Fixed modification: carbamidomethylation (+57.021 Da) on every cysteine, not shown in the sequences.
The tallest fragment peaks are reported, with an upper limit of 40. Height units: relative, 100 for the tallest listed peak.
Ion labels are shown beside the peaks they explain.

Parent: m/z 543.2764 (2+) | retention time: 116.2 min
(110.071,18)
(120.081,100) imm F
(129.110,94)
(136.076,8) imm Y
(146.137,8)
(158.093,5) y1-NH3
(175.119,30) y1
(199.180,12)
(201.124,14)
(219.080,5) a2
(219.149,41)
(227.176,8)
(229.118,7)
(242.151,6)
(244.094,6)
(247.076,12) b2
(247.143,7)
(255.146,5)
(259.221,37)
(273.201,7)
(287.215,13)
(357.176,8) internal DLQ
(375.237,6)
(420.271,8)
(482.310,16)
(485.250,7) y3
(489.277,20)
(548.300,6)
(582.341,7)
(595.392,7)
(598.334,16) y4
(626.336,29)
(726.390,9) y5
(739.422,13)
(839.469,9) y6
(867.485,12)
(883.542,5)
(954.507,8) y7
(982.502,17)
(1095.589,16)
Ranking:
  MDLQLFYR [high]
PTMs: none; Elemental formula: C50H76N12O13S; Calculated mass: 1084.5376 Da; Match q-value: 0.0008; Neutral mass: 1084.538 Da; Termini: one end was not made by the enzyme; Residues the ladder does not order: F6-Y7

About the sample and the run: The material is from Homo sapiens. Postmortem brain regions affected in the limbic stage of Alzheimer's disease (Braak III-IV) were compared with control brains by global proteomics, acetylation stoichiometry and phosphoproteomics. The regions are total hippocampus, CA1, entorhinal cortex and perirhinal cortex. Only 7 runs are deposited here, all from Alzheimer's disease tissue, mostly phosphoproteome runs. Experimental condition: material: brain tissue, entorhinal cortex; clinical group: Alzheimer's disease (Braak stage III-IV); extract: NAS-d3 chemical acetylation, unenriched peptides (global proteome and acetylome). Protease for the digest: trypsin. Fragmentation by HCD; spectra measured on Q Exactive HF.